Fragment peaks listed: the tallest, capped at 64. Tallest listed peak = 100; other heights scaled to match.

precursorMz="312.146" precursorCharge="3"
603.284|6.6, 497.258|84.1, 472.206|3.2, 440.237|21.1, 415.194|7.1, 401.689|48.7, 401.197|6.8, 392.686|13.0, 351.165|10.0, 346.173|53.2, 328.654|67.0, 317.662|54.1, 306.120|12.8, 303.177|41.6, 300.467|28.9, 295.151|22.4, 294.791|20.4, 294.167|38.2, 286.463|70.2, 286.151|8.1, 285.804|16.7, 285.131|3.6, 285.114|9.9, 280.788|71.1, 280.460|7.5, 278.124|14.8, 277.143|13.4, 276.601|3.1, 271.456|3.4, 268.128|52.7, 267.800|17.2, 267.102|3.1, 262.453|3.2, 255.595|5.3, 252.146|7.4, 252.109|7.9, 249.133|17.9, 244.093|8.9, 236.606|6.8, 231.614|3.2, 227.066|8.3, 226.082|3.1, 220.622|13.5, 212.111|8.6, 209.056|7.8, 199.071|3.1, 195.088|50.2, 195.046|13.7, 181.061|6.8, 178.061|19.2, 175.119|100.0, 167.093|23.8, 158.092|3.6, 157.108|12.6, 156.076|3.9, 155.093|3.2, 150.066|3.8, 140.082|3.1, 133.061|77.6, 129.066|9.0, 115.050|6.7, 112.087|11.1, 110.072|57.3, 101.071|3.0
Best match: DQGHGHQR
Probability correct: 99%
Other candidates: none
Mods: none | Molecular formula: C36H55N17O13 | Calculated mass: 933.4165 Da | Precursor neutral mass: 933.416 Da
Labelled peaks:
101.071 → immonium Q
110.072 → immonium H
112.087 → immonium R-NH3
157.108 → y1-H2O
158.092 → y1-NH3
175.119 → y1
212.111 → y3-NH3^2
220.622 → y3^2
226.082 → b2-H2O
227.066 → b2-NH3
244.093 → b2
249.133 → y4^2
252.109 → int(GHG)
286.151 → y2-NH3
303.177 → y2
317.662 → y5^2
346.173 → y6^2
401.689 → y7-NH3^2
440.237 → y3
497.258 → y4

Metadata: The biological material was derived from Homo sapiens. Enzyme: trypsin. Fragmentation technique: HCD.